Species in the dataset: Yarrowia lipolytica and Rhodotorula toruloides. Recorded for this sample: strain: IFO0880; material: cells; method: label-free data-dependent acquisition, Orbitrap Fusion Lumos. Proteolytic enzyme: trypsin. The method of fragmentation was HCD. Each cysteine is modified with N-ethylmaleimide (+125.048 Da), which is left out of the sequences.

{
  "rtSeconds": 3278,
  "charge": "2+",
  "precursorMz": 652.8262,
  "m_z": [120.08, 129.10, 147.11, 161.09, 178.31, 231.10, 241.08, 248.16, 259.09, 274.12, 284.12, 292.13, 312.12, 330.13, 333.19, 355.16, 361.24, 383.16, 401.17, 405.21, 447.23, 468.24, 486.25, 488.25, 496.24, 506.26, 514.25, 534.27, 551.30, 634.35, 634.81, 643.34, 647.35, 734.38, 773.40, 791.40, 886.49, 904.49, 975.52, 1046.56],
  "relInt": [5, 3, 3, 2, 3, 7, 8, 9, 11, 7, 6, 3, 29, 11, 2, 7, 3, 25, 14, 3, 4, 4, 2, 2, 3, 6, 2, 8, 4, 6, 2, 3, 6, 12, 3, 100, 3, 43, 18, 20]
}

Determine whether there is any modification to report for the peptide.
Yes, as follows: deamidation on Q1.

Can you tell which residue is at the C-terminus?
Lysine, symbol K.

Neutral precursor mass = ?
1303.638 Da, which is the difference m/z − 1.00728 multiplied by 2.

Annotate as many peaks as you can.
y1 at 147.11; y2 at 333.19; y4 at 447.23; y5 at 534.27; y6 at 647.35; y7 at 734.38; y8 at 791.40; y9 at 904.49; y10 at 975.52; y11 at 1046.56; b2 at 259.09; b3 at 330.13; b4 at 401.17; b5 at 514.25; y1-18 at 129.10; y8-18 at 773.40; b2-18 at 241.08; b3-18 at 312.12; b4-18 at 383.16; b5-18 at 496.24; a2 at 231.10; a5 at 486.25

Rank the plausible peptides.
Q[Deamidated]EAAIGSLSGGWK
Est. probability: 0.99

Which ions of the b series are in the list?
b2, b3, b4 and b5.

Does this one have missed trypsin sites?
No, none.